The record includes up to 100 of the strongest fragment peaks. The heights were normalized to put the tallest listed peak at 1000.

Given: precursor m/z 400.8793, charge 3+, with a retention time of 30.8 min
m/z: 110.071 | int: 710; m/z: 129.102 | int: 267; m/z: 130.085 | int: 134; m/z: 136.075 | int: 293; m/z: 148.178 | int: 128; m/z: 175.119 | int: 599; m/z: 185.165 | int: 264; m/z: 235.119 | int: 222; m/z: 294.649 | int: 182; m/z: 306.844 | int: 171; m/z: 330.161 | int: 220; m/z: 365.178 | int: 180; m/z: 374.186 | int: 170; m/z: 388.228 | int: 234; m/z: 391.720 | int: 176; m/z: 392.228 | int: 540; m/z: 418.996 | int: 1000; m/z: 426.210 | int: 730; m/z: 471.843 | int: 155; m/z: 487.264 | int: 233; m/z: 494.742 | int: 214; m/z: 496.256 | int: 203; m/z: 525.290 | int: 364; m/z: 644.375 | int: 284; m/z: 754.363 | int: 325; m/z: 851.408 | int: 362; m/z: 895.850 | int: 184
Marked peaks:
175.119: y1 +R
388.228: y3 +VN
525.290: y4 +H
754.363: y6 +ND
851.408: y7 +P
426.210: y7++
494.742: y8++ +H
330.161: b6-NH3++
185.165: a2
235.119: int. HP
110.071: H immonium
Best candidate: IVHPNDHVNR (0.99)
Modified residues: none
Molecular formula: C51H81N19O15
Calculated mass: 1199.6160 Da
Mass error: +0.1 ppm
Intensity explained: 50%
Observed mass: 1199.616 Da
Stretches of unproven order: I1-V2, N5-D6, V8-N9

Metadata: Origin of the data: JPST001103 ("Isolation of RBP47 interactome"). The biological material was derived from Arabidopsis thaliana. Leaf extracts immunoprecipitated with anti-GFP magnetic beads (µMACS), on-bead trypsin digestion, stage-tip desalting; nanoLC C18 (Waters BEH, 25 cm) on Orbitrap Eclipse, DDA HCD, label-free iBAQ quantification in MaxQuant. Experimental condition: material: leaf; extract: anti-GFP immunoprecipitate, on-bead tryptic digest. Digest: trypsin.